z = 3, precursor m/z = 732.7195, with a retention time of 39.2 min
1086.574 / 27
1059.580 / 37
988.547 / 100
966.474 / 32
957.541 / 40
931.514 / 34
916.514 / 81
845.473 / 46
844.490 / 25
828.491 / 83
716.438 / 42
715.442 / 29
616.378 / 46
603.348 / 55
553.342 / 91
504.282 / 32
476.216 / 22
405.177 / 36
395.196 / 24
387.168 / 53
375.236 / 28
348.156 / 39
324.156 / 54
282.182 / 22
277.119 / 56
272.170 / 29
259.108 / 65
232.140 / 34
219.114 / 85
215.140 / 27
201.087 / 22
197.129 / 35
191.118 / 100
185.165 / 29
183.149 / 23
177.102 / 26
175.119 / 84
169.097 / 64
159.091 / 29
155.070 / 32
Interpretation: GFDYRVLDQSVAEIVETVR, 0.90
Modified residues: none
Precursor error: +6.6 ppm
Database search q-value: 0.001
From protein: Small ribosomal subunit protein uS10 (rpsJ, A0A0K2G9K4)
Organism: Nitrospira moscoviensis
Measured neutral mass: 2195.137 Da
Order taken from the database: G1-D8, Q9-V11, T17-V18
Peak annotations: 175.119 -> y1 | 916.514 -> y8 | 603.348 -> y5 | 845.473 -> y7 | 716.438 -> y6 | 504.282 -> y4 | 966.474 -> b8 | 375.236 -> y3 | 177.102 -> a2

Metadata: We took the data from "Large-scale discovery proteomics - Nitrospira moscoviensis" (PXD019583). The biological source of the sample is Nitrospira moscoviensis. Sample details: strain: M-1; genome: NZ_CP011801.1; material: cells; medium: NOB mineral salts medium with nitrite; setting: membrane bioreactor, steady state; extract: membrane protein fraction (DDM solubilised). The sample was digested using trypsin. MS/MS acquired on Q Exactive.